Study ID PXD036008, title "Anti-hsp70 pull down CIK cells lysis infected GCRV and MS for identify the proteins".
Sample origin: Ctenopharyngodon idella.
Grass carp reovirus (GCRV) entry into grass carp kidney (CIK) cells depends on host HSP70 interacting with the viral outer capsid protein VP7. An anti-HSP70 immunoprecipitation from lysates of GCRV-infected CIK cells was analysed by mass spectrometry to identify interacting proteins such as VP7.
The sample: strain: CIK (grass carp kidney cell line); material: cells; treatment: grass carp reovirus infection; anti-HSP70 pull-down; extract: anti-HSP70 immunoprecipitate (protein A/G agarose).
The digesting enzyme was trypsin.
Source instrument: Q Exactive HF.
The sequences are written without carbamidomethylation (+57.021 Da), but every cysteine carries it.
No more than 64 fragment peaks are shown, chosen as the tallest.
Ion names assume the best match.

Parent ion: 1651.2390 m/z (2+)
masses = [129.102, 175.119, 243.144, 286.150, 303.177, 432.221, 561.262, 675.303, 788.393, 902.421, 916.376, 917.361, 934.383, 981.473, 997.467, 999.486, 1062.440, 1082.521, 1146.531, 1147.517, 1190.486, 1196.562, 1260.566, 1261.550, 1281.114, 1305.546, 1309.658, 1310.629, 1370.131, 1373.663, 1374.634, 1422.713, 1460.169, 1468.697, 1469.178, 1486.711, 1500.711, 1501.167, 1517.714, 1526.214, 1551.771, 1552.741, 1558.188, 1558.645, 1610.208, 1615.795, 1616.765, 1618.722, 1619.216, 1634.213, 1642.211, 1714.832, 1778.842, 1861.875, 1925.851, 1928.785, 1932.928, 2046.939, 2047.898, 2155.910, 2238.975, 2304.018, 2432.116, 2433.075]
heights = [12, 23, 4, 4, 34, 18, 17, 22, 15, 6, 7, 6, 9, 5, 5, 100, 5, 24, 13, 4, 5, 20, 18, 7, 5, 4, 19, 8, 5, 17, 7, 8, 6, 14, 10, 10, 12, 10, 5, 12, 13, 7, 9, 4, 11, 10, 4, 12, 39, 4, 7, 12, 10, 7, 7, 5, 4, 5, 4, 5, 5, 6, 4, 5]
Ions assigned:
m/z 175.119: y1
m/z 286.150: y2-NH3
m/z 303.177: y2
m/z 432.221: y3
m/z 561.262: y4
m/z 675.303: y5
m/z 788.393: y6
m/z 902.421: y7
m/z 916.376: b8-H2O
m/z 917.361: b8-NH3
m/z 934.383: b8
m/z 981.473: y8-H2O
m/z 999.486: y8
m/z 1062.440: b9
m/z 1082.521: y9-CH4SO
m/z 1146.531: y9
m/z 1190.486: b10
m/z 1196.562: y10-CH4SO
m/z 1260.566: y10
m/z 1309.658: y11-CH4SO
m/z 1370.131: y22^2+
m/z 1373.663: y11
m/z 1468.697: y12-H2O
m/z 1486.711: y12
m/z 1500.711: y24^2+
m/z 1551.771: y13-CH4SO
m/z 1615.795: y13
m/z 1642.211: p-NH3^2+
m/z 1714.832: y14-CH4SO
m/z 1778.842: y14
Peptide matches: {"ADNNFN(+0.98)KEQQNAFYEILNM(+15.99)PNLNEEQR via the M+1 peak": "more likely than not", "ADNN(+0.98)FNKEQQNAFYEILNM(+15.99)PNLNEEQR via the M+1 peak": "less likely", "ADN(+0.98)NFNKEQQNAFYEILNM(+15.99)PNLNEEQR via the M+1 peak": "less likely"}
From protein: Immunoglobulin G-binding protein A (spa, P38507)
Residues: 154-180
Protein's organism: Staphylococcus aureus